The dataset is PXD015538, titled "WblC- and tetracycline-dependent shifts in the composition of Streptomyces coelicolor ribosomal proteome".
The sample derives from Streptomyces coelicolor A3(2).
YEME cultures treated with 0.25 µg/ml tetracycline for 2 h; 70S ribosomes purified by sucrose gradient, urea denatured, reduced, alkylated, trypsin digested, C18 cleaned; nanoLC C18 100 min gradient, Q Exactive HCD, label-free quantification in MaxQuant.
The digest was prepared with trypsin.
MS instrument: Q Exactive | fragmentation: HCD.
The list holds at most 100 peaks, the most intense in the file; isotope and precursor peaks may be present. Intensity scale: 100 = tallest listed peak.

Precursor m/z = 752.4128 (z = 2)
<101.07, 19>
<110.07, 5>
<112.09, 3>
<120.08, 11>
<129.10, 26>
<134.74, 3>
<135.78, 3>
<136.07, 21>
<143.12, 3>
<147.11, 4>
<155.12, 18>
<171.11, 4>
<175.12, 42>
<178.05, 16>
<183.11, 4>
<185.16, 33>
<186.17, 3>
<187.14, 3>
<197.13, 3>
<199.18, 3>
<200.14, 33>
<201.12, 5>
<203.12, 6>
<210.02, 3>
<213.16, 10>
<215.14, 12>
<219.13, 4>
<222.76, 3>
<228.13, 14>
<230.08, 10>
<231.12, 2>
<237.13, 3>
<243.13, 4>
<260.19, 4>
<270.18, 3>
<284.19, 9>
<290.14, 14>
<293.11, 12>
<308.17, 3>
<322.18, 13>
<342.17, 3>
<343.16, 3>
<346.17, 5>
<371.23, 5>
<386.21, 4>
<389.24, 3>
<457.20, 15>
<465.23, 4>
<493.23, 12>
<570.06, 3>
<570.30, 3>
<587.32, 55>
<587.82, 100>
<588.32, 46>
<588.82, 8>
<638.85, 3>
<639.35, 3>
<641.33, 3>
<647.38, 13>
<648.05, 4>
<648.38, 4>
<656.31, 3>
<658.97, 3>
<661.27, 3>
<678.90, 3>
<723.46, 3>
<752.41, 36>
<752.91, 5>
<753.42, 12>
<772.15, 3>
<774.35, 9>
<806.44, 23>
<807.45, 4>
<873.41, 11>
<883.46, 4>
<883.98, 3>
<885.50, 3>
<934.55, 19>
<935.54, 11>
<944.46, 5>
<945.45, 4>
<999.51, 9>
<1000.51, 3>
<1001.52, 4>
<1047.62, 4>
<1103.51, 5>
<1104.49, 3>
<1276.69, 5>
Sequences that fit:
1. (+57.02)-AVNDIKGGKIEFR (moderate)
Precursor neutral mass: 1502.811 Da
What each peak is:
  175.12 y1
  752.41 p++
  200.14 a2
  806.44 y7
  934.55 y8
  101.07 a1
  457.20 b4
  228.13 b2
  322.18 y2
  120.08 Imm-F
  1276.69 y11
  752.91 p++ 13C
  371.23 internal KIE
  1047.62 y9
  807.45 y7 13C
  342.17 b3
  343.16 internal NDI
  638.85 y11++
  112.09 Imm-R-NH3